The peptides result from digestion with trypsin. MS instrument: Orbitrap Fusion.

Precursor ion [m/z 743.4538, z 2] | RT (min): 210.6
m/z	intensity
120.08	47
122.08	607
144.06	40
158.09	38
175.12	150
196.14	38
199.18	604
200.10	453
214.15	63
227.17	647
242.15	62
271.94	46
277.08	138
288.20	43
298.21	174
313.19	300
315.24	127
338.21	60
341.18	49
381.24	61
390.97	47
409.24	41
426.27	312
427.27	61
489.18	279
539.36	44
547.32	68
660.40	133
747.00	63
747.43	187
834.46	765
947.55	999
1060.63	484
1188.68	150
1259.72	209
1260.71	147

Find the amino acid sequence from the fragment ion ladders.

The precursor at m/z 743.4538 with charge 2+ has a neutral mass of 1484.893 Da.

Reading from the C-terminal end, the y series starts at water plus a proton (19.018):
y1 175.12: +156.10 = R
y2 288.20: +113.08 = L/I
y ion 547.32: +259.12 = a mass that would fit K + M
y ion 660.40: +113.08 = L/I
y ion 747.43: +87.03 = S
y ion 834.46: +87.03 = S
y ion 947.55: +113.09 = L/I
y ion 1060.63: +113.08 = L/I
y ion 1188.68: +128.05 = Q
y ion 1259.72: +71.04 = A
Mass difference, last y ion to MH+: 226.18 = maybe L/I + L/I

For the b series, read from the N-terminus and start from a proton (1.007):
b2 227.17: +226.16 = maybe L/I + L/I
b3 298.21: +71.04 = A
b4 426.27: +128.06 = Q
b5 539.36: +113.09 = L/I

The steps fix (226.16 Da)AQLLSSL(259.12 Da)LR, where a mass stands for residues that they leave open. Mass does not tell L from I, so L stands for either.

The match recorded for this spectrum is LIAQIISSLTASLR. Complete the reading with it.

LI accounts for the 226.16 gap (calc. 226.168).
TAS accounts for the 259.12 gap (calc. 259.117).
Whole peptide: calculated 1484.893 Da, measured 1484.893.

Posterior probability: 0.99
Peaks accounted for: 158.09 [y_1-NH3], 175.12 [y_1], 199.18 [a_2], 200.10 [AQ internal], 214.15 [QI-CO internal], 227.17 [b_2], 242.15 [QI internal], 288.20 [y_2], 298.21 [b_3], 313.19 [IAQ internal], 409.24 [b_4-NH3], 426.27 [b_4], 539.36 [b_5], 547.32 [y_5], 660.40 [y_6], 747.43 [y_7], 834.46 [y_8], 947.55 [y_9], 1060.63 [y_10], 1188.68 [y_11], 1259.72 [y_12]